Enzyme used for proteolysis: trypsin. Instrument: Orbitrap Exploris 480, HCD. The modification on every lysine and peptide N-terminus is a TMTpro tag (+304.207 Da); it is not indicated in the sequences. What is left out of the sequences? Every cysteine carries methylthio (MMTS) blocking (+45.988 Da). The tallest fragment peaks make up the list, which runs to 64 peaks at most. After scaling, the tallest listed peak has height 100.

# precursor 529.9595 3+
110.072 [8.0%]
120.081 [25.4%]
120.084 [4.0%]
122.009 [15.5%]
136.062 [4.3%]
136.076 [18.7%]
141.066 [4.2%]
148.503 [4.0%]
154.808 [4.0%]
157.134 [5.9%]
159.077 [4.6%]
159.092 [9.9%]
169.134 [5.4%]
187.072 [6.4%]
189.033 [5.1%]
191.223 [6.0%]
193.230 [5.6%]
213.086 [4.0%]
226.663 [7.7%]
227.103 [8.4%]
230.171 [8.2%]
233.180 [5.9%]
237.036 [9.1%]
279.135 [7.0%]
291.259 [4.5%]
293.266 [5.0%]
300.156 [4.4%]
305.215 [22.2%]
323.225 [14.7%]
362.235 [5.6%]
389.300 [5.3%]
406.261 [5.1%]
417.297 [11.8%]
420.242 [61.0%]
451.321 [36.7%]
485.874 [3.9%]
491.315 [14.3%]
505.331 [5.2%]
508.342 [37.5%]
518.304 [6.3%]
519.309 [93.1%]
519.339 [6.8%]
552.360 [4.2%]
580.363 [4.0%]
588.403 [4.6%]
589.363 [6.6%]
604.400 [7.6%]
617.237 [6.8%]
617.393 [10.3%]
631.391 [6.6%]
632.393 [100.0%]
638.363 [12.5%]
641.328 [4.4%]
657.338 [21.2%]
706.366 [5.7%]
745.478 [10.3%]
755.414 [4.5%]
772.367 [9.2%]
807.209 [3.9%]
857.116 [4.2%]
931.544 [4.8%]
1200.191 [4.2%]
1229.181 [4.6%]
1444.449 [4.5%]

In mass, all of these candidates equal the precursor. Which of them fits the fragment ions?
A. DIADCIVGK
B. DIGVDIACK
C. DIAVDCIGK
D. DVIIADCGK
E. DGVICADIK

D, that is, DVIIADCGK. The matched b and y ions number 3 for A, 2 for B, 3 for C, 9 for D and 2 for E.

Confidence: high
Fragment ions:
ion	m/z
y1 +K	451.321
y2 +G	508.342
y3 +C	657.338
y4 +D	772.367
b1 +D	420.242
b2 +V	519.309
b3 +I	632.393
b4 +I	745.478
b6 +AD	931.544
a2	491.315
a3	604.400
int. AD-28	159.077
int. AD	187.072
int. IAD	300.156
whole tag	305.215